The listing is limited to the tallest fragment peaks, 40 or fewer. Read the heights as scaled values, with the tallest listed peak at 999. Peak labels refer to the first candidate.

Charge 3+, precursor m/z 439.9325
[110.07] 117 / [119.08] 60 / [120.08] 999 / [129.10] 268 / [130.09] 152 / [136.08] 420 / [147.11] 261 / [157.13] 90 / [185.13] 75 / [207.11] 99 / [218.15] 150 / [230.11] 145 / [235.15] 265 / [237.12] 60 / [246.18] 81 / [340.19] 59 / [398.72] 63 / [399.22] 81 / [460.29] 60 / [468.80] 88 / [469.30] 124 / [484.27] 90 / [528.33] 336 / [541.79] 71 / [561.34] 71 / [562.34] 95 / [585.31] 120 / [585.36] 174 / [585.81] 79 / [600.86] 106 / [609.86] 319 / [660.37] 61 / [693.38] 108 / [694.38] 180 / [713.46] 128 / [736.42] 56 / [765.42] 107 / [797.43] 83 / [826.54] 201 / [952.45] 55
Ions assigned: 147.11 [y1] | 246.18 [y2] | 585.36 [y5] | 713.46 [y6] | 826.54 [y7] | 528.33 [y9^2] | 609.86 [y10^2] | 129.10 [y1-H2O] | 130.09 [y1-NH3] | 468.80 [y8-H2O^2] | 469.30 [y8-NH3^2] | 600.86 [y10-H2O^2] | 235.15 [a2] | 230.11 [internal-TQ] | 340.19 [internal-PEI] | 136.08 [imm. Y]
Sequence: VYTQLKPEIVK (confidence 99%)
Formula: C62H104N14O17
Calculated mass: 1316.7704 Da
Precursor mass error: +4.0 ppm
Bonds covered: 7 of 10
Species: Nitratidesulfovibrio vulgaris
Precursor neutral mass: 1316.776 Da
Residues whose order the peaks leave open: T3-Q4, P7-I9

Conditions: Species in the dataset: Nitratidesulfovibrio vulgaris str. Hildenborough and Methanococcus maripaludis S2. Conditions of this sample: material: whole cells; medium: CCMA medium, anaerobic, 37 °C; time: stationary phase. Peptides were produced with trypsin as the protease. Measured on Orbitrap Exploris 480 (HCD).